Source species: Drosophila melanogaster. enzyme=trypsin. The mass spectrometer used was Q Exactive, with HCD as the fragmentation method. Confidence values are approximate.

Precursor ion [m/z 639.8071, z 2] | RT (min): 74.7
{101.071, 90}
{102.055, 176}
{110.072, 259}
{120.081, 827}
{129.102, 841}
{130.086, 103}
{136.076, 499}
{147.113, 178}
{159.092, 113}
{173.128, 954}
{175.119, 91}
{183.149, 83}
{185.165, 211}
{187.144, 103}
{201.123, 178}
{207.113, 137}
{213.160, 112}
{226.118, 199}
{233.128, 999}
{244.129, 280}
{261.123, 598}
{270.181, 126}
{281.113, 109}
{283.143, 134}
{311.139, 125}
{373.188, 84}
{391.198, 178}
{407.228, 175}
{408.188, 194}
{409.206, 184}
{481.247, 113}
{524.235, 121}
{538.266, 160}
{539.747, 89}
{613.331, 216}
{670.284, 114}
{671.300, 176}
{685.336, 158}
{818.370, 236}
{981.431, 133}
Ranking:
- SIPYFFDKFD (0.99)
Theoretical neutral mass: 1277.5968 Da; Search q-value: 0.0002; From protein: Elongation factor 1-gamma (eEF1gamma, Q9NJH0); Species: Drosophila melanogaster; Measured neutral mass: 1277.600 Da; Residues the ladder does not order: S1-I2, F9-D10
Annotated peaks: immonium F (120.081), immonium Y (136.076), a(2) (173.128), b(2) (201.123), a(3) (270.181), y(2) (281.113), y(3)-H2O (391.198), internal PYF (408.188), y(3) (409.206), y(4) (524.235), internal FFDK (538.266), y(8)²⁺ (539.747), internal PYFFD (670.284), y(5) (671.300), y(6) (818.370), y(7) (981.431)